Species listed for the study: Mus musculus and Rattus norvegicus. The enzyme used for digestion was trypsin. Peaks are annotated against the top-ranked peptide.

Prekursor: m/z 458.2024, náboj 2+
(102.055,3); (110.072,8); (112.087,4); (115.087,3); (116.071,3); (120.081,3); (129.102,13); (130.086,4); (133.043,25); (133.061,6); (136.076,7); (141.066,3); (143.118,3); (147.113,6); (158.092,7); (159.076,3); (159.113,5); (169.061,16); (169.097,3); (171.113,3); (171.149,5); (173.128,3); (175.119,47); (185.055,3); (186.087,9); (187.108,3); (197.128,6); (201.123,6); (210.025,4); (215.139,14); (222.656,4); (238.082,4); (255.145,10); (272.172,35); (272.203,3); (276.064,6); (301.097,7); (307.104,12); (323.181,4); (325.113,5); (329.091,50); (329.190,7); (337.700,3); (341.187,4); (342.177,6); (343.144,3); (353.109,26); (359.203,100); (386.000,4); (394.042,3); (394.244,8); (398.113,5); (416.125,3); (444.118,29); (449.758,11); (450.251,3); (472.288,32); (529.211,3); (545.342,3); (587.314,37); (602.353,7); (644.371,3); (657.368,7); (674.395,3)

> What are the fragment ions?
  175.119 y1
  272.172 y2
  359.203 y3
  472.288 y4
  587.314 y5
  169.061 b2
  329.091 b3
  444.118 b4
  158.092 y1-NH3
  255.145 y2-NH3
  342.177 y3-NH3
  141.066 a2
  301.097 a3
  416.125 a4
  173.128 internal-IS-CO
  201.123 internal-IS
  276.064 internal-C[Carbamidomethyl]D
  112.087 Imm-R-NH3
  133.043 Imm-C(cam)

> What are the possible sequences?
- [Gln->pyro-Glu]-QGC[Carbamidomethyl]DISPR (confidence 99%)

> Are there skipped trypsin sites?
No site was missed.